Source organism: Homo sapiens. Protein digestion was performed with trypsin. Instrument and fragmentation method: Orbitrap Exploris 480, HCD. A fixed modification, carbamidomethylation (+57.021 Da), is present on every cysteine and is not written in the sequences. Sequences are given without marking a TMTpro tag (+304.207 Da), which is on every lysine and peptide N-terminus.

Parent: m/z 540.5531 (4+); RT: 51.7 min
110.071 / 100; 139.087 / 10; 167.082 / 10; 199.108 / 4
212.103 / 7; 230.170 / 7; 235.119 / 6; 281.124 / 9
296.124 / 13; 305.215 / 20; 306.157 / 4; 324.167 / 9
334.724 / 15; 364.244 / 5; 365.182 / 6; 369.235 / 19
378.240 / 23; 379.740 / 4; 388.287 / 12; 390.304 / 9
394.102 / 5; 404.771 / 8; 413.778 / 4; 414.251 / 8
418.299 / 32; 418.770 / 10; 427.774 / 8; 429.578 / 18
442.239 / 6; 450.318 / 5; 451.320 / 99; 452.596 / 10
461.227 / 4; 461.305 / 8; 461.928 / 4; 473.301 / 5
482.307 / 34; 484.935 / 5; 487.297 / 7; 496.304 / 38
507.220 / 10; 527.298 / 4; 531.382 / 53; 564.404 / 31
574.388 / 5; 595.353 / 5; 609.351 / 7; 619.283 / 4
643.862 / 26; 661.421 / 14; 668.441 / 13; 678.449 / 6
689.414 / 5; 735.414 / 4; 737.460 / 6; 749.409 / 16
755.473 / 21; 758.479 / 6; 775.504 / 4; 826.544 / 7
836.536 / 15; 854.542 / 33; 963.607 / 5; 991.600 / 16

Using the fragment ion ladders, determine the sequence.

A precursor at m/z 540.5531 with charge 4+ means a neutral mass of 2158.183 Da.

From the C-terminus, the y series, with water plus one proton (19.018) as its origin:
y1 451.320: +432.302 = K(+304.21)
y2 564.404: +113.084 = L/I
y3 678.449: +114.045 = N
y4 775.504: +97.055 = P
Beyond the last y ion, up to the whole peptide (MH+): 1383.69 = an unresolved gap

In the b series, reading runs from the N-terminus and begins at a proton (1.007):
b1 418.299: +417.292 = L/I with the terminal +304.21
b2 531.382: +113.083 = L/I
b3 668.441: +137.059 = H
b4 755.473: +87.032 = S
b5 854.542: +99.069 = V
b6 991.600: +137.058 = H

Across the two ladders, b 991.600 to the complement of y 775.504: 393.09 = an unresolved gap

Partial sequence: LLHSVH[393.09]PNLK. I and L are not distinguished.

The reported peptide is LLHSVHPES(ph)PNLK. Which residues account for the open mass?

- PES(ph): calculated 393.094, observed 393.09
Peptide mass: 2158.180 Da (calculated).

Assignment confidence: confident, 99%
Assignments:
- 110.071: Imm-H
- 212.103: internal PN
- 235.119: internal HP
- 305.215: whole tag
- 306.157: internal HSV-H2O
- 324.167: internal HSV
- 334.724: b3^2
- 369.235: b4-H2O^2
- 378.240: b4^2
- 379.740: y4-NH3^2
- 390.304: a1
- 394.102: internal PES(ph)
- 418.299: b1
- 418.770: b5-H2O^2
- 427.774: b5^2
- 451.320: y1
- 461.227: internal HSVH
- 487.297: b6-H2O^2
- 496.304: b6^2
- 531.382: b2
- 564.404: y2
- 609.351: b8^2
- 643.862: b9-H3PO4^2
- 661.421: y3-NH3
- 668.441: b3
- 678.449: y3
- 737.460: b4-H2O
- 749.409: b11-H3PO4^2
- 755.473: b4
- 758.479: y4-NH3
- 775.504: y4
- 826.544: a5
- 836.536: b5-H2O
- 854.542: b5
- 963.607: a6
- 991.600: b6